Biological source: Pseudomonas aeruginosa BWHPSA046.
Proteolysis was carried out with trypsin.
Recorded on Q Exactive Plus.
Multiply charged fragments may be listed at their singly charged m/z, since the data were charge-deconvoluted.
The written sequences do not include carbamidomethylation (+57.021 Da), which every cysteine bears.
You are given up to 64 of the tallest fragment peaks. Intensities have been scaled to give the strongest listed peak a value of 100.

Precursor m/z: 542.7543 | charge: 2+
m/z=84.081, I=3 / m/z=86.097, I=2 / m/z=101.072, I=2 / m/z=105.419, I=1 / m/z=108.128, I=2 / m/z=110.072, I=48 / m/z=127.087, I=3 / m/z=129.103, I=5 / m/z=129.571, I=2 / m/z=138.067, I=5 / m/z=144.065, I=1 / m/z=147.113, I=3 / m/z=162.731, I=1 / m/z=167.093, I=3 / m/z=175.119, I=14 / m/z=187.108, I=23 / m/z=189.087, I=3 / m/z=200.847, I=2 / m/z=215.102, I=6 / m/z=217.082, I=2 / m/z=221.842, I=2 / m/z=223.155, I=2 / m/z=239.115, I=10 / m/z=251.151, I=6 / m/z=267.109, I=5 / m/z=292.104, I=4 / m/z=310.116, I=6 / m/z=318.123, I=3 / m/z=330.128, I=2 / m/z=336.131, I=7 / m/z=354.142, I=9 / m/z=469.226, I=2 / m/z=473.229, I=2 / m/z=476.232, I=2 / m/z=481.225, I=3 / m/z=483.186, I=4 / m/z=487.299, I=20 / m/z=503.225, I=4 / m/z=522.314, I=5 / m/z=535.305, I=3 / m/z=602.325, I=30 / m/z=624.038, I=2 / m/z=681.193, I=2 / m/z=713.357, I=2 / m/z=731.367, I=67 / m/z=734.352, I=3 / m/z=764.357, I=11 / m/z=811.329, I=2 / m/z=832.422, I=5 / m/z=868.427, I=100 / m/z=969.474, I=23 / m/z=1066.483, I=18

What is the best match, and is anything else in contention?
DTHEDGGVVR (99%)

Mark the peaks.
- H immonium, 110.072
- y1, 175.119
- a2, 189.087
- b2, 217.082
- internal-TH, 239.115
- internal-HE, 267.109
- b3-H2O, 336.131
- b3, 354.142
- y9-H2O^2+, 476.232
- b4, 483.186
- y5, 487.299
- y6, 602.325
- y7-H2O, 713.357
- y7, 731.367
- b8, 811.329
- y8, 868.427
- y9, 969.474